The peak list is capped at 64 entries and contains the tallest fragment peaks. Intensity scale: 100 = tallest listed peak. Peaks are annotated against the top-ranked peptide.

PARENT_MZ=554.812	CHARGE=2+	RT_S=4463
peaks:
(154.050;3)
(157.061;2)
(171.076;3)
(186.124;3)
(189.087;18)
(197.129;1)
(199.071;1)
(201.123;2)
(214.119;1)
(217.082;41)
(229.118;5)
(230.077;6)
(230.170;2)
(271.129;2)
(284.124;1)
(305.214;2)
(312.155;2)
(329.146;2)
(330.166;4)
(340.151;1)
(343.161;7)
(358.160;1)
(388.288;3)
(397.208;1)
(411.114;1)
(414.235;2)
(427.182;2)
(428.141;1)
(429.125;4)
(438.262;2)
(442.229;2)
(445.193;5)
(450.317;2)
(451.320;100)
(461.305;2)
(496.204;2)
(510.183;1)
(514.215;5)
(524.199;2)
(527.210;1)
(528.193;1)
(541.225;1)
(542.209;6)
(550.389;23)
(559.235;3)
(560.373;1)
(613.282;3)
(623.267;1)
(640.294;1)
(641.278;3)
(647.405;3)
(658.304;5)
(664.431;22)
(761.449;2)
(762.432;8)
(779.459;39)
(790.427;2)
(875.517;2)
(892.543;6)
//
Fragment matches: NV-CO internal = 186.124 | a2 = 189.087 | b2-H2O = 199.071 | ID-CO internal = 201.123 | NV internal = 214.119 | b2 = 217.082 | ID internal = 229.118 | DN internal = 230.077 | intact tag = 305.214 | b3-H2O = 312.155 | DNV internal = 329.146 | b3 = 330.166 | EID-H2O internal = 340.151 | IDN internal = 343.161 | EID internal = 358.160 | b4-H2O = 427.182 | y5-NH3++ = 438.262 | IDNV internal = 442.229 | b4 = 445.193 | y1 = 451.320 | b5-H2O = 541.225 | b5-NH3 = 542.209 | y2 = 550.389 | b5 = 559.235 | b6-H2O = 640.294 | b6-NH3 = 641.278 | y3-NH3 = 647.405 | b6 = 658.304 | y3 = 664.431 | y4-H2O = 761.449 | y4-NH3 = 762.432 | y4 = 779.459 | y5-NH3 = 875.517 | y5 = 892.543
Rank 1: SEIDNVK[TMTpro] 0.98
Modifications: a TMTpro tag on K7
Chemical formula: C41[13C]7H82N10[15N]2O17
Backbone bonds with an ion: 5 of 6

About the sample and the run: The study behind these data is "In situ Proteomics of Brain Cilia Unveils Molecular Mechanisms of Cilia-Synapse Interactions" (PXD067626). The sample derives from Mus musculus. Conditions of this sample: extract: streptavidin-enriched biotinylated proteins; fraction: fraction 12. Proteins were cut into peptides with trypsin. MS/MS fragmentation: HCD.